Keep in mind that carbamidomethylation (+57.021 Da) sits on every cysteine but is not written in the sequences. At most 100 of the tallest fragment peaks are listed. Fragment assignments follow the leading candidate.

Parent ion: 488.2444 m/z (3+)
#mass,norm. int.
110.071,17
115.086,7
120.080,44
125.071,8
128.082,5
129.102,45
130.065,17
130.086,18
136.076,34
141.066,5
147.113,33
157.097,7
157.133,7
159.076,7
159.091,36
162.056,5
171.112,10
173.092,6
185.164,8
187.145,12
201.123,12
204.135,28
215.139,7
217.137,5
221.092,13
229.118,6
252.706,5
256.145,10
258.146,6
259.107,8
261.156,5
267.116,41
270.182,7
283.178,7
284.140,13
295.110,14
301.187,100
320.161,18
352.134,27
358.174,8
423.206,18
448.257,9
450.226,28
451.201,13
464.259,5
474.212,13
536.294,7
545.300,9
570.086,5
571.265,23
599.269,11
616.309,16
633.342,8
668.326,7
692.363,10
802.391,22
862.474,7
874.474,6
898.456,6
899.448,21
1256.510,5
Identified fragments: imm F at 120.080, y1-H2O at 129.102, y1-NH3 at 130.086, imm Y at 136.076, y1 at 147.113, int. GV at 157.097, imm W at 159.091, y2 at 204.135, int. YG at 221.092, int. PW-CO at 256.145, a2 at 267.116, int. GVL at 270.182, y3-H2O at 283.178, int. PW at 284.140, b2 at 295.110, y3 at 301.187, int. YGV at 320.161, b3 at 352.134, a4 at 423.206, y4 at 448.257, y8²⁺ at 450.226, b4 at 451.201, y6 at 616.309, y7 at 802.391, y8 at 899.448
Top candidate: MYGVLPWN[Ammonia-loss]AFPGK (prob. 70%)

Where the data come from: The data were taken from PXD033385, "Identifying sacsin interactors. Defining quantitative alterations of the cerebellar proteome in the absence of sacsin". The study's record names Homo sapiens and Mus musculus. The study asks what sacsin, the protein lost in the neurodegenerative ataxia ARSACS, does in neurons. Endogenous sacsin was immunoprecipitated from SH-SY5Y cells differentiated into neurons, with SACS knockout cells as the negative control, to find its interactors. Label-free proteomics compared cerebella of 5-month-old Sacs knockout and wild-type mice (3 each, each injected twice). The sample: strain: C57BL/6; material: cerebellum; genotype: wild type; extract: whole tissue lysate (8 M urea); method: Orbitrap Exploris 480. Enzyme: trypsin. Acquired with HCD fragmentation.